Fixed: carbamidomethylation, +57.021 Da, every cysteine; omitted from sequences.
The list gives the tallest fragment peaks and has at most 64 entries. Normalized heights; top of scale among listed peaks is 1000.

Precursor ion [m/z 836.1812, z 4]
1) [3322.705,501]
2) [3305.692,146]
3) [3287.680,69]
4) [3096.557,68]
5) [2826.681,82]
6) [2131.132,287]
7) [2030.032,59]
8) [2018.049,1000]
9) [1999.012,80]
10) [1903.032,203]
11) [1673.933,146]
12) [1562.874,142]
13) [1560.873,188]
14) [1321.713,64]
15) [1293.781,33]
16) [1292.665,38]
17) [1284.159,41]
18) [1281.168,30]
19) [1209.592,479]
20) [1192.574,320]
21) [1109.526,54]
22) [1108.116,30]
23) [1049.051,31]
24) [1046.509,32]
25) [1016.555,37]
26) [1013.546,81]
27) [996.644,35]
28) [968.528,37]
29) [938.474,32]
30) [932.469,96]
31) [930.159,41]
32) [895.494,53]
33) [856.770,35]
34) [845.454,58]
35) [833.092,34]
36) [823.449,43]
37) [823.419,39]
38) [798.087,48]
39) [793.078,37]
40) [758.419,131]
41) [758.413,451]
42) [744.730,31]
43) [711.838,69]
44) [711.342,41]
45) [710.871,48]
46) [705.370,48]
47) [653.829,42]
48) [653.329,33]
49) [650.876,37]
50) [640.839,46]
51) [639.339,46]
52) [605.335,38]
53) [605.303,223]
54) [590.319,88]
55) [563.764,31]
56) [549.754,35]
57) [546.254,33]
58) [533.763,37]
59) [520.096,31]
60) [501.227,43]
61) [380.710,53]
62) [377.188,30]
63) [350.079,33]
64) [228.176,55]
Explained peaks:
590.319 → y5
758.413 → y7 +PA
845.454 → y8 +S
932.469 → y9 +S
1562.874 → y14
823.449 → b7
1209.592 → b11
605.303 → b11^2+
833.092 → b22^3+
1292.665 → b23^2+ +S
1192.574 → b11-NH3
653.329 → b12-NH3^2+
1284.159 → b23-NH3^2+
653.829 → b12-NH3^2+ 13C
Candidate: IITHPNFNGNTLDNDIM(diox)LIKLSSPATLNSR
How sure: very low
Could also be: none in contention

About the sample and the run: In terms of species, the sample is from Homo sapiens. Protein cleavage by trypsin. Instrument: timsTOF Pro, CID.